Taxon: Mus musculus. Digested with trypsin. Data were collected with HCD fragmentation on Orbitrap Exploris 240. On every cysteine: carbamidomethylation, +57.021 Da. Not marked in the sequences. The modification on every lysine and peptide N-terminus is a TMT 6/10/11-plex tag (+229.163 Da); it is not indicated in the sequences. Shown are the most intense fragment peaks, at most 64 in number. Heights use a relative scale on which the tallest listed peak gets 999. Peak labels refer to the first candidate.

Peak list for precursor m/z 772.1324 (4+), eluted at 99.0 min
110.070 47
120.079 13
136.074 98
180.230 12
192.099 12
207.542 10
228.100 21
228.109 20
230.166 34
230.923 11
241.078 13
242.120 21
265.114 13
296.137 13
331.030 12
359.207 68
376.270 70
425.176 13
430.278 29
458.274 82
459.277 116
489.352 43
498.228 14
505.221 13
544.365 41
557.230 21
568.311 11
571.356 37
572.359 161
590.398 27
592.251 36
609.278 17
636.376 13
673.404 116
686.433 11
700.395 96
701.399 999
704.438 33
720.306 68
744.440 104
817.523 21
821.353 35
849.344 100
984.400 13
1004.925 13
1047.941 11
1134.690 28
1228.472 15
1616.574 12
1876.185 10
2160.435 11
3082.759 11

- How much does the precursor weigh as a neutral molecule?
  3084.500 Da, the result of (m/z minus 1.00728) times 4.

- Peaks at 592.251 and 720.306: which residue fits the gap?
  The gap is 128.055, which matches glutamine (Q), residue mass 128.059.

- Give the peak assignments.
  376.270 y1+, 489.352 y2+, 590.398 y3+, 704.438 y4+, 817.523 y5+, 1134.690 y8+, 636.376 y9++, 505.221 b2+, 592.251 b3+, 720.306 b4+, 849.344 b5+, 1228.472 b8+, 1004.925 b16++, 686.433 y4-H2O+, 821.353 a5+, 110.070 imm. H, 120.079 imm. F, 136.074 imm. Y, 230.166 tag ion

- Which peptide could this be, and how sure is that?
  DCSQEYTDSTGIDLHGFLINTLK
Chance of being right: 99%